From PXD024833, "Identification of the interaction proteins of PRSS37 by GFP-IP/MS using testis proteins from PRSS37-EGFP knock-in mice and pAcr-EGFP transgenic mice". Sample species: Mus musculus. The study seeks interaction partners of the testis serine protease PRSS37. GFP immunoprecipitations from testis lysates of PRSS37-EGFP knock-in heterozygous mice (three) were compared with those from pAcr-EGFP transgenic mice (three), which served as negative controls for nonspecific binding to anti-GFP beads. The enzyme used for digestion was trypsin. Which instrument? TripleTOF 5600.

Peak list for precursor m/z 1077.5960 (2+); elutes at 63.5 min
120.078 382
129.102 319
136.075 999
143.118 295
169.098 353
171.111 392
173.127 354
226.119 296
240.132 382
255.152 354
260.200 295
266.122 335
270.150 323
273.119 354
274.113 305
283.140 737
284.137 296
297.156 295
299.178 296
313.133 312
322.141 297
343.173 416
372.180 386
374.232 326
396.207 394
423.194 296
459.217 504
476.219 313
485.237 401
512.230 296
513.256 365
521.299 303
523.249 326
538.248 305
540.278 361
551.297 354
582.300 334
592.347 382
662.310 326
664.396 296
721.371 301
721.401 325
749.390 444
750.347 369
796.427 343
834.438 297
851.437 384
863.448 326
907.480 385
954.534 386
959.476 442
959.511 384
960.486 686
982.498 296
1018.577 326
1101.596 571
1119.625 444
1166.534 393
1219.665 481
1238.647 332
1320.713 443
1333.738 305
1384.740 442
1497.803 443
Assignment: SVGNTVVLHQTALIEAFNLK (90%)
Molecular formula: C97H160N26O29
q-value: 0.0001
Source protein: Intraflagellar transport protein 70A1 (Ift70a1, Q99J38)
Residues: 237-256
Organism: Mus musculus
Observed mass: 2153.177 Da
Order not shown by the fragments: S1-T5, A12-L13, L19-K20
Assigned peaks:
m/z 459.217: b5+
m/z 1119.625: y10+
m/z 1320.713: b13+
m/z 1497.803: y13+
m/z 1384.740: y12+
m/z 907.480: b9+
m/z 120.078: F immonium
m/z 592.347: y5+
m/z 540.278: b6-H2O+
m/z 169.098: b2-H2O+
m/z 374.232: y3+
m/z 1018.577: y9+
m/z 721.401: y6+
m/z 129.102: y1-H2O+
m/z 521.299: y4+
m/z 226.119: b3-H2O+
m/z 260.200: y2+